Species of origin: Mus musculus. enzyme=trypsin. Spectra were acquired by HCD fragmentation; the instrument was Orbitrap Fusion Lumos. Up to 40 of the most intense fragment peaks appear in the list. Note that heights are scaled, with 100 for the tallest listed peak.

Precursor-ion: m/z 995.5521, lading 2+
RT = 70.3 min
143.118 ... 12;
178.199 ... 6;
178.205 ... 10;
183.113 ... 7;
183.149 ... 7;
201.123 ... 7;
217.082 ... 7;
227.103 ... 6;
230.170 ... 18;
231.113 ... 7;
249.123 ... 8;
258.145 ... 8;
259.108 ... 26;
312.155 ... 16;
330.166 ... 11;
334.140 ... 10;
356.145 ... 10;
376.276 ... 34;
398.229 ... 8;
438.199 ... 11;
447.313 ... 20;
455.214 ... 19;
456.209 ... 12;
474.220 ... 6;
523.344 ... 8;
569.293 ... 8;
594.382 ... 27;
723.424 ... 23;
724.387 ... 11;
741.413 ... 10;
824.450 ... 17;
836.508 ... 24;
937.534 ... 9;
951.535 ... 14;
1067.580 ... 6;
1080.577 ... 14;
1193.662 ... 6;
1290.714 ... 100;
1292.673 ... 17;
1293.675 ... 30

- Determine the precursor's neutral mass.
  The expression (m/z − 1.00728) × 2 evaluates to 1989.090 Da.

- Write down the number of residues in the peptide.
  16 amino acid residues.

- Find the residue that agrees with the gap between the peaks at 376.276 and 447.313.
  Gap of 71.037 observed, consistent with residue mass 71.037 for alanine (A).

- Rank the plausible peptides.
  LSEISGIPLEDIEFAK[TMT6plex], secure

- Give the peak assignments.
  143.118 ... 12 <none>;
178.199 ... 6 <none>;
178.205 ... 10 <none>;
183.113 ... 7 <b2-H2O>;
183.149 ... 7 <none>;
201.123 ... 7 <b2>;
217.082 ... 7 <internal SE>;
227.103 ... 6 <none>;
230.170 ... 18 <tag ion>;
231.113 ... 7 <none>;
249.123 ... 8 <none>;
258.145 ... 8 <internal ISG>;
259.108 ... 26 <none>;
312.155 ... 16 <b3-H2O>;
330.166 ... 11 <b3>;
334.140 ... 10 <none>;
356.145 ... 10 <none>;
376.276 ... 34 <y1>;
398.229 ... 8 <none>;
438.199 ... 11 <none>;
447.313 ... 20 <y2>;
455.214 ... 19 <internal PLED>;
456.209 ... 12 <none>;
474.220 ... 6 <none>;
523.344 ... 8 <none>;
569.293 ... 8 <b6-H2O>;
594.382 ... 27 <y3>;
723.424 ... 23 <y4>;
724.387 ... 11 <none>;
741.413 ... 10 <none>;
824.450 ... 17 <none>;
836.508 ... 24 <y5>;
937.534 ... 9 <none>;
951.535 ... 14 <y6>;
1067.580 ... 6 <none>;
1080.577 ... 14 <y7>;
1193.662 ... 6 <y8>;
1290.714 ... 100 <y9>;
1292.673 ... 17 <none>;
1293.675 ... 30 <none>

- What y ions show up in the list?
  y1, y2, y3, y4, y5, y6, y7, y8 and y9.